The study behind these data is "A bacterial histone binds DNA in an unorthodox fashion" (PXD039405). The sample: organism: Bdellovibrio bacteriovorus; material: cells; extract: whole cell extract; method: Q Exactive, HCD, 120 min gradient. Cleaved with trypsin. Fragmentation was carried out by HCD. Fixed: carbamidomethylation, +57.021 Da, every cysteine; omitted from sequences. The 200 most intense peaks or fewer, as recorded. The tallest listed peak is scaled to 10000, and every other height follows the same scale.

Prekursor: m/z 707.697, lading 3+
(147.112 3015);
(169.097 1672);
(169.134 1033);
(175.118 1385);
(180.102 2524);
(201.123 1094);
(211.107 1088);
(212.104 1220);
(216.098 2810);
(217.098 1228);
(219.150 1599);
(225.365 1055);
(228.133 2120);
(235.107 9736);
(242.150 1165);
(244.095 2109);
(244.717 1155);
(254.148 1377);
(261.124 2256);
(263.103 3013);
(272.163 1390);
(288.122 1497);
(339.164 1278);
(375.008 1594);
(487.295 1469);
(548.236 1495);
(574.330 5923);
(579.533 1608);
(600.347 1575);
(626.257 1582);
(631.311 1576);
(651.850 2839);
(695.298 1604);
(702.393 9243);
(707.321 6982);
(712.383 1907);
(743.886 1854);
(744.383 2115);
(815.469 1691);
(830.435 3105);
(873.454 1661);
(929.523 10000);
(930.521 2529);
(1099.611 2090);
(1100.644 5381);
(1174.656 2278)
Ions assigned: y1+ at 175.118 | b2+ at 261.124 | y4+ at 487.295 | b5+ at 548.236 | y5+ at 574.330 | b6+ at 695.298 | y6+ at 702.393 | y7+ at 815.469 | y8+ at 929.523 | y8+ isotope at 930.521 | y10+ at 1099.611
Assignment: LM[+15.9949]SEAFAQQGINIQSAQIR
Match confidence: 99%
Alternative assignments: nothing close
Modifications: oxidation on M2 | Monoisotopic mass: 2120.0684 Da | Bond coverage: 10 of 18 | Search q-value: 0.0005 | Residues whose order the peaks leave open: L1-M2, S3-A5, A7-Q9, G10-I11, A16-I18